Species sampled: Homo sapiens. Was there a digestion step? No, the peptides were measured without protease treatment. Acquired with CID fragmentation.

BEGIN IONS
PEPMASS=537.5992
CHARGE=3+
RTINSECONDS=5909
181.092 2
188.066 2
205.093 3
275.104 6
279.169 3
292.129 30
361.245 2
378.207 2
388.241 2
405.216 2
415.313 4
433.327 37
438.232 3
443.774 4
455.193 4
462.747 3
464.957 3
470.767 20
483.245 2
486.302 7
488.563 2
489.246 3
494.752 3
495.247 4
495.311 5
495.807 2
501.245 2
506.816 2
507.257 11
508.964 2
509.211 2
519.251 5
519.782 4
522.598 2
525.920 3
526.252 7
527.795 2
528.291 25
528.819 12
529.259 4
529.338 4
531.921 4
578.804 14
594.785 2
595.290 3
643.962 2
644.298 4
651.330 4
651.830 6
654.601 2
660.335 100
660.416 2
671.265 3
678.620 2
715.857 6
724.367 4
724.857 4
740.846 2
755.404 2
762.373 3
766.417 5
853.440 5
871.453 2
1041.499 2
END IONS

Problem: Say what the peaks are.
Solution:
279.169: y2
755.404: y6
378.207: y6^2
470.767: y8^2
578.804: y10^2
660.335: y11^2
724.367: y12^2
483.245: y12^3
292.129: b2
455.193: b3
671.265: b5
651.330: y11-18^2
651.830: y11-17^2
715.857: y12-17^2
275.104: b2-17
531.921: prec-17^3

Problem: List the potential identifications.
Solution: YQYTDGKFNSKFI [very strong, 99%]